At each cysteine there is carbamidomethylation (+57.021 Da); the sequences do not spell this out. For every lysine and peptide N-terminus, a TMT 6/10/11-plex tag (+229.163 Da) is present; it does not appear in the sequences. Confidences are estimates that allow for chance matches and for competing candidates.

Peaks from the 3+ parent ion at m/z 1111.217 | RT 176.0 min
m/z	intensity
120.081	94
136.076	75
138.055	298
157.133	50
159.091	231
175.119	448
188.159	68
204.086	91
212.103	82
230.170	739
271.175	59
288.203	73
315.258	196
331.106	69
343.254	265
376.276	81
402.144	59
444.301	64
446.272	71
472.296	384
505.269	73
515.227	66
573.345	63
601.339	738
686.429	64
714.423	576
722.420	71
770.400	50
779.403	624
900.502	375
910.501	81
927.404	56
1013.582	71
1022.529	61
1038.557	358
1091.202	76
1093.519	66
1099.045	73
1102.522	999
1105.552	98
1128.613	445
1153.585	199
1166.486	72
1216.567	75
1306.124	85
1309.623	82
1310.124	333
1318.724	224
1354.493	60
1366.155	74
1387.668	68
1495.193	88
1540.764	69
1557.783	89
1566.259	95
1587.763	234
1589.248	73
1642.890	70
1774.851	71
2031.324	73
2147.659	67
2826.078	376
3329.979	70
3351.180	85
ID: LEELWLDGNSLCDTFRDQSTYISAIR
Confidence: 0.99
Calculated mass: 3330.6393 Da; Matched intensity: 71%; Bond coverage: 15 of 25; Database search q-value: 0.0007; Source protein: Nuclear RNA export factor 1 (NXF1, Q9UBU9); Protein's organism: Homo sapiens; Observed mass: 3330.629 Da
Assigned peaks:
120.081 → F immonium
136.076 → Y immonium
159.091 → W immonium
175.119 → y1
230.170 → cleaved tag
271.175 → y2-NH3
288.203 → y2
315.258 → a1
343.254 → b1
444.301 → a2
446.272 → y4
472.296 → b2
573.345 → a3
601.339 → b3
686.429 → a4
714.423 → b4
722.420 → y6
770.400 → y13-H2O 2+
779.403 → y13 2+
900.502 → b5
910.501 → y8
1013.582 → b6
1038.557 → y9
1093.519 → y19-H2O 2+
1102.522 → y19 2+
1105.552 → precursor-NH3 3+
1128.613 → b7
1153.585 → y10
1216.567 → y21 2+
1309.623 → y22 2+
1366.155 → y23 2+
1495.193 → y25 2+
1540.764 → y13-NH3
1774.851 → b13

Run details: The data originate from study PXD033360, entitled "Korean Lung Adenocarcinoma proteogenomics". Organism(s): Homo sapiens. Enzyme used for proteolysis: trypsin. For these measurements the instrument was Q Exactive and fragmentation was done by HCD.